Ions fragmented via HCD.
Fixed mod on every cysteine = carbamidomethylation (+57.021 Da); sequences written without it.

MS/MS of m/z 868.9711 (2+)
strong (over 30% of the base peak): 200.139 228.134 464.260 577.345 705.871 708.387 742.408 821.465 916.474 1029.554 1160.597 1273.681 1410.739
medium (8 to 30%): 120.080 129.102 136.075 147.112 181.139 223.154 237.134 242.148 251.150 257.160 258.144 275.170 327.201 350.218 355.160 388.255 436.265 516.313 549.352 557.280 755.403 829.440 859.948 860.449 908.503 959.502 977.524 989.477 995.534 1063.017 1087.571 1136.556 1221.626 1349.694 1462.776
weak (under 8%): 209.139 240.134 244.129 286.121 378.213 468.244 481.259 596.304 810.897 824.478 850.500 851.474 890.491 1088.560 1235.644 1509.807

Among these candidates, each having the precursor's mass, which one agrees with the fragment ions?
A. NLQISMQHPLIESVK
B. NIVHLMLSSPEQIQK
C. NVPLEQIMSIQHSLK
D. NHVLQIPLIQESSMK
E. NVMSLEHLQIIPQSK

Selected: B, NIVHLMLSSPEQIQK.

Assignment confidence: 99%
Labelled peaks:
147.112 y1
275.170 y2
388.255 y3
516.313 y4
742.408 y6
829.440 y7
916.474 y8
1029.554 y9
1160.597 y10
1273.681 y11
1410.739 y12
705.871 y12^2
1509.807 y13
755.403 y13^2
228.134 b2
327.201 b3
464.260 b4
577.345 b5
708.387 b6
821.465 b7
908.503 b8
995.534 b9
1221.626 b11
1349.694 b12
1462.776 b13
129.102 y1-H2O
257.160 y2-H2O
258.144 y2-NH3
890.491 b8-H2O
977.524 b9-H2O
200.139 a2
436.265 a4
549.352 a5
860.449 p-NH3^2
209.139 internal VH-CO
223.154 internal HL-CO
237.134 internal VH
242.148 internal QI
251.150 internal HL
350.218 internal IVH
355.160 internal PEQ
468.244 internal PEQI
481.259 internal VHLM
596.304 internal PEQIQ